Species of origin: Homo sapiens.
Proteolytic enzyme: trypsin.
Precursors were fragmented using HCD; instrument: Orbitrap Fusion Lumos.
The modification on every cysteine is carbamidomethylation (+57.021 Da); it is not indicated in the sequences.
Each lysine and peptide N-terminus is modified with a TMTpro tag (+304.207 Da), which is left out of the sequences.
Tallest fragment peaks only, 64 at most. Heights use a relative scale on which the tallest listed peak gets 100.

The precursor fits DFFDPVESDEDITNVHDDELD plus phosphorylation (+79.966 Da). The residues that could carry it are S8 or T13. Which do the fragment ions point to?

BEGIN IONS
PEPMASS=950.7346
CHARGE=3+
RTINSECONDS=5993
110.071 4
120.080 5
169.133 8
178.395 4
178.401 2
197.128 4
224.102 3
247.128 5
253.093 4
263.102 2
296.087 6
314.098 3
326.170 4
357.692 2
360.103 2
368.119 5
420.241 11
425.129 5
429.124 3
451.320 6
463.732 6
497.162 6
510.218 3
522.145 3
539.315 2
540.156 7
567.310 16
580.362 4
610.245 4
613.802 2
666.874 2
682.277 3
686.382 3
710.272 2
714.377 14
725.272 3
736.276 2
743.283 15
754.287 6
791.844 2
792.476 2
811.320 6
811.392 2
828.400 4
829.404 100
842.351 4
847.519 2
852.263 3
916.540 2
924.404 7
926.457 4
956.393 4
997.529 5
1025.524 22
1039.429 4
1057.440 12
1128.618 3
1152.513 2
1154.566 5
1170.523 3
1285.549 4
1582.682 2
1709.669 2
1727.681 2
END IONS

It is on S8, making the peptide DFFDPVES[Phospho]DEDITNVHDDELD. What is seen for y9 at 1057.440, y10 at 1170.523 and y11 at 1285.549 fits S8 and does not fit T13.

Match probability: 99%
Identified fragments: 110.071 (imm H); 120.080 (imm F); 169.133 (internal-PV-CO); 197.128 (internal-PV); 247.128 (y2); 253.093 (internal-HD); 263.102 (internal-FD); 326.170 (internal-PVE); 360.103 (internal-DED); 368.119 (internal-HDD); 420.241 (b1); 497.162 (internal-HDDE); 539.315 (a2); 567.310 (b2); 686.382 (a3); 714.377 (b3); 725.272 (y6-H2O); 743.283 (y6); 811.392 (b4-H2O); 829.404 (b4); 842.351 (y7); 926.457 (b5); 956.393 (y8); 997.529 (a6); 1025.524 (b6); 1039.429 (y9-H2O); 1057.440 (y9); 1152.513 (y10-H2O); 1154.566 (b7); 1170.523 (y10); 1285.549 (y11); 1582.682 (b11-H3PO4); 1727.681 (y15-H3PO4)